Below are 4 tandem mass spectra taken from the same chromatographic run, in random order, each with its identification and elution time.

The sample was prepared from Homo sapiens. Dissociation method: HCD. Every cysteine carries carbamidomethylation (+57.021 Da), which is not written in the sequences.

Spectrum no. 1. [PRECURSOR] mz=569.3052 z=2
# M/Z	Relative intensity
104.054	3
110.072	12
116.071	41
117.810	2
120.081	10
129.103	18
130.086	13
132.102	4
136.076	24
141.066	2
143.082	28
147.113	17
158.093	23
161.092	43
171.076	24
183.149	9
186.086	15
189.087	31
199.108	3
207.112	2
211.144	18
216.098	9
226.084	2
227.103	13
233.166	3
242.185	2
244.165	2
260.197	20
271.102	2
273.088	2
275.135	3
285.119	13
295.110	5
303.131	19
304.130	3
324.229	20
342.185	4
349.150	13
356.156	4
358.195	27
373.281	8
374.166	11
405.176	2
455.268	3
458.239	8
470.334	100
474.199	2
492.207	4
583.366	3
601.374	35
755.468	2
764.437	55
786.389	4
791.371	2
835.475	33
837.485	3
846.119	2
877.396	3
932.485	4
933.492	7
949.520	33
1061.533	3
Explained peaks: {"147.113": "y1 +K", "260.197": "y2 +L", "373.281": "y3 +L", "470.334": "y4 +P", "601.374": "y5 +M", "764.437": "y6 +Y", "835.475": "y7 +A", "949.520": "y8 +N", "189.087": "b2 +ST", "303.131": "b3 +N", "374.166": "b4 +A", "129.103": "y1-H2O", "130.086": "y1-NH3", "242.185": "y2-H2O", "932.485": "y8-NH3", "171.076": "b2-H2O", "285.119": "b3-H2O", "356.156": "b4-H2O", "161.092": "a2", "275.135": "a3", "158.093": "internal NA-CO", "183.149": "internal PL-CO", "186.086": "internal NA", "211.144": "internal PL", "216.098": "internal TN", "295.110": "internal YM", "324.229": "internal PLL", "342.185": "internal MPL", "349.150": "internal NAY", "455.268": "internal MPLL", "104.054": "immonium M", "136.076": "immonium Y"}
Suggested sequence: STNAYMPLLK [99%]
Retention time: 53.9 min

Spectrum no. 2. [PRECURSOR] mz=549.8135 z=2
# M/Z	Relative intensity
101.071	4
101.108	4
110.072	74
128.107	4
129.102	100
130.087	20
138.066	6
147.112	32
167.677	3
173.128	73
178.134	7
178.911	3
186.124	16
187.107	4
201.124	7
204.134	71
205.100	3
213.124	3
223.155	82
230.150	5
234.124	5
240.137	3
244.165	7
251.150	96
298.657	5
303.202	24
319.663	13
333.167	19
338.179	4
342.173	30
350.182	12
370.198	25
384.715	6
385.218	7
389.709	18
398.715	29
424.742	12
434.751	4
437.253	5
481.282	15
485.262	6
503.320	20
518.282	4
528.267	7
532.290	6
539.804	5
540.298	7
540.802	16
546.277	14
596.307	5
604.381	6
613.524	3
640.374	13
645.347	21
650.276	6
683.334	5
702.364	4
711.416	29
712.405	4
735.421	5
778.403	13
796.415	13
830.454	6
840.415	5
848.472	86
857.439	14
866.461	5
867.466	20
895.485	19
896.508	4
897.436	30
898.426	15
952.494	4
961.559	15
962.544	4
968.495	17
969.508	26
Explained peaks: {"147.112": "y1 +K", "204.134": "y2 +G", "303.202": "y3 +V", "503.320": "y5 +SL", "640.374": "y6 +H", "711.416": "y7 +A", "848.472": "y8 +H", "424.742": "y8++", "961.559": "y9 +L", "481.282": "y9++", "251.150": "b2 +HL", "596.307": "b5 +HAH", "298.657": "b5++", "683.334": "b6 +S", "342.173": "b6++", "796.415": "b7 +L", "398.715": "b7++", "895.485": "b8 +V", "952.494": "b9 +G", "129.102": "y1-H2O", "130.087": "y1-NH3", "186.124": "y2-H2O", "187.107": "y2-NH3", "830.454": "y8-H2O", "370.198": "b3-H2O", "333.167": "b6-H2O++", "778.403": "b7-H2O", "389.709": "b7-H2O++", "223.155": "a2", "540.802": "parent-H2O++", "173.128": "internal SL-CO", "201.124": "internal SL", "437.253": "internal HSLV", "101.108": "immonium K", "110.072": "immonium H"}
Suggested sequence: HLHAHSLVGK [99%]
Retention time: 13.8 min

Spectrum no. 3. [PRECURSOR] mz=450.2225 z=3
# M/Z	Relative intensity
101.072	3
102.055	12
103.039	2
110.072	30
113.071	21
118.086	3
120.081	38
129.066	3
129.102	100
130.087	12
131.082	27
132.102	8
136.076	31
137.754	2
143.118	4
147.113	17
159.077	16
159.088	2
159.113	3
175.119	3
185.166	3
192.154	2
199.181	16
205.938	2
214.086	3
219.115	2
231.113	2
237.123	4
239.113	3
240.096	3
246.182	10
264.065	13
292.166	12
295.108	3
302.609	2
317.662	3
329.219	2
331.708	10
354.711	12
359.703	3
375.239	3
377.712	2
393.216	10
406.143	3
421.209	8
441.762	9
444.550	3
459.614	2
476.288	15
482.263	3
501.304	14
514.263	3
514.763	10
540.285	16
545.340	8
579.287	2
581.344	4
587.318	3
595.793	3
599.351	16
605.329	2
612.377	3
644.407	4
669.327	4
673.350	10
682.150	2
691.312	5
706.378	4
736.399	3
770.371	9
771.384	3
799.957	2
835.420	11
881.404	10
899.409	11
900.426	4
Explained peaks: {"147.113": "y1 +K", "246.182": "y2 +V", "393.216": "y3 +M(ox)", "540.285": "y4 +F", "669.327": "y5 +E", "770.371": "y6 +T", "899.409": "y7 +E", "514.263": "y8++ +K", "595.793": "y9++ +Y", "159.077": "b2 +GT", "579.287": "b5 +YKE", "129.102": "y1-H2O", "130.087": "y1-NH3", "329.219": "y3-CH4SO", "476.288": "y4-CH4SO", "605.329": "y5-CH4SO", "706.378": "y6-CH4SO", "835.420": "y7-CH4SO", "881.404": "y7-H2O", "482.263": "y8-CH4SO++", "131.082": "a2", "444.550": "parent-NH3+++", "421.209": "internal YKE", "102.055": "immonium E", "120.081": "immonium F", "136.076": "immonium Y"}
Suggested sequence: GTYKETEFM(ox)VK [99%]
Retention time: 29.1 min

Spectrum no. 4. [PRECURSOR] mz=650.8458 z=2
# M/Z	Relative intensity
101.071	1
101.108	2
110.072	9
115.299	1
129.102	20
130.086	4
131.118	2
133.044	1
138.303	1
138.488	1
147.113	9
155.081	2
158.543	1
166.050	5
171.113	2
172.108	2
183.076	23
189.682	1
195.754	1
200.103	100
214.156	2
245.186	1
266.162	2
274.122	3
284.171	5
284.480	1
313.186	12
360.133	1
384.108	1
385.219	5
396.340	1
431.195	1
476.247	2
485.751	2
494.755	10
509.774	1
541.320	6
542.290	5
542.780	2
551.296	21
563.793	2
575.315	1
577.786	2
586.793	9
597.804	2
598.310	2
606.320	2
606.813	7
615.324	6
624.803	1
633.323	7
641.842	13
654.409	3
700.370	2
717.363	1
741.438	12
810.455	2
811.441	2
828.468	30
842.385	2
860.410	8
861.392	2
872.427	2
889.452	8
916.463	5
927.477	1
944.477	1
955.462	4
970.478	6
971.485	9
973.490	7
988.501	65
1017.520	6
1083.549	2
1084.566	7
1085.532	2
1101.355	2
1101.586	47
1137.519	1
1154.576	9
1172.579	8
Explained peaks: {"147.113": "y1 +K", "284.171": "y2 +H", "385.219": "y3 +T", "541.320": "y4 +R", "654.409": "y5 +I", "741.438": "y6 +S", "828.468": "y7 +S", "988.501": "y8 +C", "494.755": "y8++", "1101.586": "y9 +I", "551.296": "y9++", "615.324": "y10++ +Q", "200.103": "b2 +AQ", "313.186": "b3 +I", "916.463": "b8", "1017.520": "b9 +T", "1154.576": "b10 +H", "577.786": "b10++", "129.102": "y1-H2O", "130.086": "y1-NH3", "266.162": "y2-H2O", "810.455": "y7-H2O", "811.441": "y7-NH3", "970.478": "y8-H2O", "485.751": "y8-H2O++", "1084.566": "y9-NH3", "542.290": "y9-H2O++", "542.780": "y9-NH3++", "606.320": "y10-H2O++", "606.813": "y10-NH3++", "183.076": "b2-NH3", "172.108": "a2", "641.842": "parent-H2O++", "274.122": "internal IC", "101.071": "immonium Q", "101.108": "immonium K", "110.072": "immonium H", "133.044": "immonium C(cam)"}
Suggested sequence: AQICSSIRTHK [99%]
Retention time: 17.2 min